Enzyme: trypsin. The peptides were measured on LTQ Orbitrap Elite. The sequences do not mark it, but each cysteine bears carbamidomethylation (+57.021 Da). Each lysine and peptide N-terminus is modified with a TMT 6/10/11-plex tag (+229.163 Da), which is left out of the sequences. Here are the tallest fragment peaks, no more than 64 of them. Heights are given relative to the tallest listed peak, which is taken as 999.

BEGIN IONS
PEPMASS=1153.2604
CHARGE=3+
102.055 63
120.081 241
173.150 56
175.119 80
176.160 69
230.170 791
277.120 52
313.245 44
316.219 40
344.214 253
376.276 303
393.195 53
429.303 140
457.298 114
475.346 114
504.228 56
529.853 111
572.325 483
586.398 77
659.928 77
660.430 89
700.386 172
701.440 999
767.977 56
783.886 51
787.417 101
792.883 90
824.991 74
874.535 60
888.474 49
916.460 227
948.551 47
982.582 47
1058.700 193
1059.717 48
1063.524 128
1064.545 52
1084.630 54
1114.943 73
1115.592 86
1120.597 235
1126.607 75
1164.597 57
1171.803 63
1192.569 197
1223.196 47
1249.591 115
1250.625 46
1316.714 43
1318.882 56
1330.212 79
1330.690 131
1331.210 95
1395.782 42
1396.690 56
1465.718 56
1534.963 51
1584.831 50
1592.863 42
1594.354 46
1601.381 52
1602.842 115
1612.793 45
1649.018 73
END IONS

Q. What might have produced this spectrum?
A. NIDQSEFEGFS[+79.9663]FVNSEFLKPEVK (confidence 90%); NIDQSEFEGFSFVNS[+79.9663]EFLKPEVK (confidence 10%)

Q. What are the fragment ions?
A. {"376.276": "y1", "475.346": "y2", "701.440": "y4", "1058.700": "y5", "529.853": "y5(2+)", "586.398": "y6(2+)", "659.928": "y7(2+)", "824.991": "y10(2+)", "344.214": "b1", "457.298": "b2", "572.325": "b3", "700.386": "b4", "787.417": "b5", "916.460": "b6", "1063.524": "b7", "1192.569": "b8", "1249.591": "b9", "316.219": "a1", "429.303": "a2", "1120.597": "p-98(3+)", "277.120": "int EF", "102.055": "imm. E", "120.081": "imm. F", "230.170": "intact tag", "660.430": "y7(2+) 13C"}

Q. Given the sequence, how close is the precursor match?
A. Theoretical m/z = 1153.2560, thus error = +3.8 ppm.